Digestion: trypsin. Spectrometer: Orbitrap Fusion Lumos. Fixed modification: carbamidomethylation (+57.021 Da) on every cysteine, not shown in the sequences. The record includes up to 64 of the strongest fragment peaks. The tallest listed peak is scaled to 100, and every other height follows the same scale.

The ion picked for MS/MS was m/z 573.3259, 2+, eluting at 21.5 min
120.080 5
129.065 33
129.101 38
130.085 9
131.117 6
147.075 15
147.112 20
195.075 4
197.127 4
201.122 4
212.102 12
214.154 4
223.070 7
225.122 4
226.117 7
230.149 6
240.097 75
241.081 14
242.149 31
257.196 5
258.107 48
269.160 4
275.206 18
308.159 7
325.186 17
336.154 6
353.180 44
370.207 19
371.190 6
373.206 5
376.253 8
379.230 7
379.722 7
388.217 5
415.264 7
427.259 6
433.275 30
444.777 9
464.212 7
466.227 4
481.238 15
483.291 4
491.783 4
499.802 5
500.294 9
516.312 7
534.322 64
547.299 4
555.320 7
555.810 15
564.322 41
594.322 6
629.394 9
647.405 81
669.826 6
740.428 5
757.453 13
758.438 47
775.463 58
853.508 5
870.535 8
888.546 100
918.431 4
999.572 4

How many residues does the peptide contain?
10 residues long.

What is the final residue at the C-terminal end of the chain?
Lysine, symbol K.

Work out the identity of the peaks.
129.101 (y1-H2O); 130.085 (y1-NH3); 147.112 (y1); 214.154 (internal QL-CO); 230.149 (internal TK); 240.097 (b2-H2O); 241.081 (b2-NH3); 242.149 (internal QL); 257.196 (y2-H2O); 258.107 (b2); 275.206 (y2); 353.180 (b3-H2O); 370.207 (internal QLQ); 371.190 (b3); 373.206 (internal LTGT); 376.253 (y3); 379.230 (y7-H2O^2); 379.722 (y7-NH3^2); 388.217 (internal TGTK); 415.264 (y4-H2O); 433.275 (y4); 444.777 (y8^2); 481.238 (b4-H2O); 483.291 (internal QLQL); 499.802 (y9-H2O^2); 500.294 (y9-NH3^2); 516.312 (y5-H2O); 534.322 (y5); 564.322 (precursor-H2O^2); 594.322 (b5-H2O); 629.394 (y6-H2O); 647.405 (y6); 757.453 (y7-H2O); 758.438 (y7-NH3); 775.463 (y7); 870.535 (y8-H2O); 888.546 (y8); 999.572 (y9-NH3)

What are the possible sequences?
EQLQLTGTKK 99%

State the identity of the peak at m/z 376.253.
Ion: y3. m/z: 376.253. Corresponds to the last 3 residues (TKK), charge 1+.

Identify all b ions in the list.
b2 and b3.